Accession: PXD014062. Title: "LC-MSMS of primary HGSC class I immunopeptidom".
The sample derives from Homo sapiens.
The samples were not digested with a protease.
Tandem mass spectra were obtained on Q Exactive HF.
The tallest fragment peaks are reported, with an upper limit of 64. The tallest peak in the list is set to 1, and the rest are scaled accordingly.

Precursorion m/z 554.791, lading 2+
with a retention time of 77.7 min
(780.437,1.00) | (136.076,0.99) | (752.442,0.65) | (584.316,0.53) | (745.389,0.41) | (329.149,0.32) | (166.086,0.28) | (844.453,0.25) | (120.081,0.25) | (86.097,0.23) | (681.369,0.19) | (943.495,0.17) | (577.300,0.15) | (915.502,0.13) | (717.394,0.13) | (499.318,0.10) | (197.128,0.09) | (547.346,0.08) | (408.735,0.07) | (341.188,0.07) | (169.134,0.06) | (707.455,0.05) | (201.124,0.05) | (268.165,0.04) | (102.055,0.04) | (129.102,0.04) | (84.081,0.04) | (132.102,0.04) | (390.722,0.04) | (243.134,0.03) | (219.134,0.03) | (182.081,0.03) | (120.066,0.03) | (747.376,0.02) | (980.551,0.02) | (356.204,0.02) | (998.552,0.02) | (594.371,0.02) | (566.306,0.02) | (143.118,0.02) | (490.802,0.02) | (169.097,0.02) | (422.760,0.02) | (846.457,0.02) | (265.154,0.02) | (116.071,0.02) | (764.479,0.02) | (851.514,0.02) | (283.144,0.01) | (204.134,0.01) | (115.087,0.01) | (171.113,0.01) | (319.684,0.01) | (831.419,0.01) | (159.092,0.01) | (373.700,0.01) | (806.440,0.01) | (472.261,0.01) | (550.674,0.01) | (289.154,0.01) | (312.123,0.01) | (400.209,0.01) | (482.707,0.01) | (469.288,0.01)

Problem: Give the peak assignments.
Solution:
86.097  Imm-L/I
120.081  Imm-F
136.076  Imm-Y
166.086  y1
169.134  int PV-CO
197.128  int PV
329.149  y2
341.188  b6++
356.204  b3
390.722  b7++
469.288  b4
566.306  b5-H2O
584.316  b5
681.369  b6
752.442  a7
780.437  b7
915.502  a8
943.495  b8

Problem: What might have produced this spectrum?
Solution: AQRLDPVYF, firm